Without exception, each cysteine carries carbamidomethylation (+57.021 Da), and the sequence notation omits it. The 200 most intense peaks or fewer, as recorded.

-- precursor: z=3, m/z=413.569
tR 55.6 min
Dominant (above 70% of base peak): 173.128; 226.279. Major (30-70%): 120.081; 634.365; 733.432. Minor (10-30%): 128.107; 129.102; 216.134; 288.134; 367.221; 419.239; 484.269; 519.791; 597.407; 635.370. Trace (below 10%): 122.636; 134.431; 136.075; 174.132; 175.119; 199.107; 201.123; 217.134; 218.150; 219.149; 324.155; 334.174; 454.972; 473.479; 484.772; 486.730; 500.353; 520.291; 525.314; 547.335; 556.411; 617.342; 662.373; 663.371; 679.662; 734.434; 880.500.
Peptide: TVASFVSKPFR
How sure: confident
Modifications: none | Chemical formula: C58H91N15O15 | Matched intensity: 63% | Bond coverage: 8 of 10 | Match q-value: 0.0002 | From protein: Uridine 5'-monophosphate synthase (CHLRE_01g048950v5, A0A2K3E7W9) | Species: Chlamydomonas reinhardtii | Observed mass: 1237.685 Da | Residues the ladder does not order: T1-V2, P9-F10
Fragment assignments: 120.081 imm. F, 173.128 a2, 174.132 a2 M+1, 175.119 y1, 201.123 b2, 216.134 internal-SK, 334.174 internal-SFV, 367.221 y6 2+, 419.239 y3, 484.269 y8 2+, 484.772 y8 2+ M+1, 519.791 y9 2+, 520.291 y9 2+ M+1, 547.335 y4, 617.342 y5-NH3, 634.365 y5, 635.370 y5 M+1, 733.432 y6, 734.434 y6 M+1, 880.500 y7

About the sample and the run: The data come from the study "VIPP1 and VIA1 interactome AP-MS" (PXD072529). The study's record names Synechocystis sp. PCC 6803 and Chlamydomonas reinhardtii. Sample conditions: extract: co-immunoprecipitation eluate, in-gel trypsin digest. Cleavage enzyme: trypsin. Dissociation method: HCD.